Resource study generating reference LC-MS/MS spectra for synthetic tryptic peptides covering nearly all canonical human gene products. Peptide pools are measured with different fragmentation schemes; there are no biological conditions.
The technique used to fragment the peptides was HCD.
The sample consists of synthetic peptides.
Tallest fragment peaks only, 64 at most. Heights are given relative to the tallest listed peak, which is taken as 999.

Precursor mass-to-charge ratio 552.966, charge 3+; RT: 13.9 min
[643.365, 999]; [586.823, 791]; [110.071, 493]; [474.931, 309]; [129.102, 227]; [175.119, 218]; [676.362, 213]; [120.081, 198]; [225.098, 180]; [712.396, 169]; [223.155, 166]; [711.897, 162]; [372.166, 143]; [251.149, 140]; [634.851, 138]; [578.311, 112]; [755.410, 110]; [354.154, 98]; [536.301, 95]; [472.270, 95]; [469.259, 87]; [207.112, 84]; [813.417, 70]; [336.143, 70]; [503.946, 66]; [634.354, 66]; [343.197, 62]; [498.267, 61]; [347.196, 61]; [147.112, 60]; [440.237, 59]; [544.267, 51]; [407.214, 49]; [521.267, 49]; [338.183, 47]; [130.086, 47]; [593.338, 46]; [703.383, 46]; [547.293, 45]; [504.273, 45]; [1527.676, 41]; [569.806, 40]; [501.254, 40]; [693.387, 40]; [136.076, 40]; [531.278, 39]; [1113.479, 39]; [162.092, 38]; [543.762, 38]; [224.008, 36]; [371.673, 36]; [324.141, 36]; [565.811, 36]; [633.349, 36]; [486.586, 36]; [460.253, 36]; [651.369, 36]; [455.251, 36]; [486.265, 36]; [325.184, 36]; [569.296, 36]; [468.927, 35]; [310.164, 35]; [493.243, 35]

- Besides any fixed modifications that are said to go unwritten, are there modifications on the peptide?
  No, nothing to report.

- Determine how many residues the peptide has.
  It contains 13 residues.

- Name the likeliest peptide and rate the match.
  1. FSHLTQLHPRHQR (prob. 99%)

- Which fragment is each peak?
  643.365  y(10)++
586.823  y(9)++
110.071  immonium H
474.931  y(11)+++
175.119  y(1)+
676.362  y(5)-NH3+
120.081  immonium F
225.098  int SH
712.396  y(11)++ isotope
223.155  int HL-CO
711.897  y(11)++
372.166  b(3)+
251.149  int HL
634.851  y(10)-NH3++
578.311  y(9)-NH3++
755.410  y(12)++
354.154  b(3)-H2O+
536.301  y(8)++
472.270  y(7)++
207.112  a(2)+
813.417  y(6)-NH3+
503.946  y(12)+++
634.354  y(10)-H2O++
343.197  int LTQ
347.196  y(5)++
440.237  y(3)+
407.214  y(6)-NH3++
338.183  int SHL
703.383  y(11)-NH3++
547.293  p-NH3+++
693.387  y(5)+
531.278  b(9)++
325.184  int LTQ-H2O